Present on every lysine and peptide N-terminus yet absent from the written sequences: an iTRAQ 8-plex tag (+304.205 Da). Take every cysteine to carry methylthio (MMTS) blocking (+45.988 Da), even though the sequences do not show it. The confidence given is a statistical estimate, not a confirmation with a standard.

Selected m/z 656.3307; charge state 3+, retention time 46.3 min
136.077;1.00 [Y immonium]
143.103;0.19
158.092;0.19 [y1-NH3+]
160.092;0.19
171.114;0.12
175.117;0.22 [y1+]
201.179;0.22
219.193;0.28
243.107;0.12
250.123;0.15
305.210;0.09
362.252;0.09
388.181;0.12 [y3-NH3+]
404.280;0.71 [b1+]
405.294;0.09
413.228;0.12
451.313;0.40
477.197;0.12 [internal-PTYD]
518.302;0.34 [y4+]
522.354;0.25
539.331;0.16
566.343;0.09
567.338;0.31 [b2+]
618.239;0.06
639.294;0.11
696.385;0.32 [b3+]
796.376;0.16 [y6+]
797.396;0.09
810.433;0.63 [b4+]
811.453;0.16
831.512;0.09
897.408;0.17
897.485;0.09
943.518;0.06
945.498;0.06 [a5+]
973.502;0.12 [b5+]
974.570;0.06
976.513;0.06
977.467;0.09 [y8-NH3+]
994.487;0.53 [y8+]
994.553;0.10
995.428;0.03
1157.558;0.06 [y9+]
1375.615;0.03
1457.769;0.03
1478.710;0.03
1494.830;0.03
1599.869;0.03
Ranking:
  VYENYPTYDLTER (prob. 99%)
Calculated mass: 1965.9627 Da; Taxon: Homo sapiens

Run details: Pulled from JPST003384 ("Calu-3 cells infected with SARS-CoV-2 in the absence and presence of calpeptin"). Organism(s): Homo sapiens. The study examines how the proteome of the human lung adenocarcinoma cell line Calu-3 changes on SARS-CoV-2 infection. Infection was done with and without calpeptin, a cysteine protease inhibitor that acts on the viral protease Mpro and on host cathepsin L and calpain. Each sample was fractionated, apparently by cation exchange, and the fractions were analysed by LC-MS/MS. Conditions of this sample: strain: Calu-3; material: cells. Proteins were subjected to digestion with trypsin. What were the spectra measured on? TripleTOF 5600.